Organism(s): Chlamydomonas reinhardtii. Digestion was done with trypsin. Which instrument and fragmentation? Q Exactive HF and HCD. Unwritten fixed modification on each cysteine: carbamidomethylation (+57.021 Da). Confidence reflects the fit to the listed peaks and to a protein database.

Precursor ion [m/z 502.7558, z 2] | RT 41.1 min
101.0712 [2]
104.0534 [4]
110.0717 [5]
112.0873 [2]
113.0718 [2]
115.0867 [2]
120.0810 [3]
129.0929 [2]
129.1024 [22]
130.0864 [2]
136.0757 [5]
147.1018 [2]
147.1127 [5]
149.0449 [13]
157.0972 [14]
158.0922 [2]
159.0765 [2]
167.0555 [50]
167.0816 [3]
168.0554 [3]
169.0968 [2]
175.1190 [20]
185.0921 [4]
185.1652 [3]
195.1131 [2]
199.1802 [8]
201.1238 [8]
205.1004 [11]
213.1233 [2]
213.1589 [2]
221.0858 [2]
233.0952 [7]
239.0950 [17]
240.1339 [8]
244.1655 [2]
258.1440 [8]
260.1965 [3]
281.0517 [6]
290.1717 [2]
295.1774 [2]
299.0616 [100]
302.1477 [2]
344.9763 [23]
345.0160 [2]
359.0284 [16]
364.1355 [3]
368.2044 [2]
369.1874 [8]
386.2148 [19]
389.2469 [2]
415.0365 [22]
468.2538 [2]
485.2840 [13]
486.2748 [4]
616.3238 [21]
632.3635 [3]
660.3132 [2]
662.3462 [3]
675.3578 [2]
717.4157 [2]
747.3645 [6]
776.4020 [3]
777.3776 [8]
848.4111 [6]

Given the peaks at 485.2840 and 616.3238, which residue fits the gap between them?
For a gap of 131.0398, the match is methionine (M), with residue mass 131.0405.

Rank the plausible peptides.
GVTMMVPNR
Match confidence: confident

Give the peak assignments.
175.1190: y(1) | 386.2148: y(3) | 485.2840: y(4) | 616.3238: y(5) | 747.3645: y(6) | 848.4111: y(7) | 157.0972: b(2) | 258.1440: b(3) | 158.0922: y(1)-NH3 | 368.2044: y(3)-H2O | 369.1874: y(3)-NH3 | 468.2538: y(4)-NH3 | 240.1339: b(3)-H2O | 129.1024: a(2) | 364.1355: int(TMM) | 104.0534: imm M | 112.0873: imm R-NH3

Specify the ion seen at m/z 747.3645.
It is y(6) at m/z 747.3645: the last 6 residues (MMVPNR), charge 1+.

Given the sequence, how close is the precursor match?
That is an error of +2.7 ppm, since the calculated m/z is 502.7544.

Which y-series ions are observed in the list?
y1, y3, y4, y5, y6 and y7.